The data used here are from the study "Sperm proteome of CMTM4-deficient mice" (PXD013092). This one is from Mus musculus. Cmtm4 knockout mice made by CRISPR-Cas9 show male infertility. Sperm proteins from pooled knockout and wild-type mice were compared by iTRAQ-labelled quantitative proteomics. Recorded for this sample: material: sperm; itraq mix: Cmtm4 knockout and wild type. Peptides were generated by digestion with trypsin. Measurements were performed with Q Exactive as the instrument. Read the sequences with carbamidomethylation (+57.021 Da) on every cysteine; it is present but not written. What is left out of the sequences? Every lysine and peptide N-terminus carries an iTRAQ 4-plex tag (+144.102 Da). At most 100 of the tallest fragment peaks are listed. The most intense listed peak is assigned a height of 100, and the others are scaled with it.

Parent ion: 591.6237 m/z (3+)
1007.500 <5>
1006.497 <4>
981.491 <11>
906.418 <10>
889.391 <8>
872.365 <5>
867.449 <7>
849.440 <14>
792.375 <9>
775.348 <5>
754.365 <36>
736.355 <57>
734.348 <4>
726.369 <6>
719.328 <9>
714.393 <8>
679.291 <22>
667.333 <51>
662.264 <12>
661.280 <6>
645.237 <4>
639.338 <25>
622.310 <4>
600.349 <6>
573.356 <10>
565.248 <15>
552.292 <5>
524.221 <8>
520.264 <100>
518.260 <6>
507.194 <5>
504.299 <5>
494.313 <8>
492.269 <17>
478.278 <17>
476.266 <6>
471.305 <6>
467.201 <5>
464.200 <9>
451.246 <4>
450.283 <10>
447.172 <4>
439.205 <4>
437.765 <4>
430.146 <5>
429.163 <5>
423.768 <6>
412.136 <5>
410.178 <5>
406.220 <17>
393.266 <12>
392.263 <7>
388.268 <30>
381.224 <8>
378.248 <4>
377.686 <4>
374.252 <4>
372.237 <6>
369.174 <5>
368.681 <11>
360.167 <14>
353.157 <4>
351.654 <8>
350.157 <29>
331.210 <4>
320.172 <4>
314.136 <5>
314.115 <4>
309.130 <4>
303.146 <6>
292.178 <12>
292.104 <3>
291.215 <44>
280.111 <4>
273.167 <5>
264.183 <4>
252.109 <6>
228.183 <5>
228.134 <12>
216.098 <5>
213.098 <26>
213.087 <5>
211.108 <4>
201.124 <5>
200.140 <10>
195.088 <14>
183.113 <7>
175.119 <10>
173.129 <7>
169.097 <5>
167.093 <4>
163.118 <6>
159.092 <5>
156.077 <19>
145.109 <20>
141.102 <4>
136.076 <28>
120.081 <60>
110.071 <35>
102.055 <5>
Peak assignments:
y1 +H	156.08
y2 +G	213.10
y3 +H	350.16
y4 +N	464.20
y5 +T	565.25
y6 +N	679.29
y7 +L	792.38
y8 +N	906.42
b1 +F	292.18
b2 +N	406.22
b3 +N	520.26
b4 +F	667.33
b5 +S	754.37
b6 +L	867.45
b7 +N	981.49
y2-H2O	195.09
y4-NH3	447.17
y6-H2O	661.28
y6-NH3	662.26
y7-NH3	775.35
y8-NH3	889.39
b5-H2O	736.36
b6-H2O	849.44
a1	264.18
a3	492.27
a4	639.34
a5	726.37
SL-CO internal	173.13
SL-H2O internal	183.11
LN-CO internal	200.14
SL internal	201.12
NT internal	216.10
LN internal	228.13
NH internal	252.11
NHG internal	309.13
TNH internal	353.16
TNHG internal	410.18
NTNH internal	467.20
imm. H	110.07
imm. F	120.08
whole tag	145.11
Match: FNNFSLNLNTNHGH
Estimated probability: 99%
Molecular formula: C75[13C]3H113N24[15N]O23; Monoisotopic mass: 1771.8512 Da; Error: -1.1 ppm; Intensity explained: 62%; Cleavages seen: 13 of 13; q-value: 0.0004; Specificity: one end was not made by the enzyme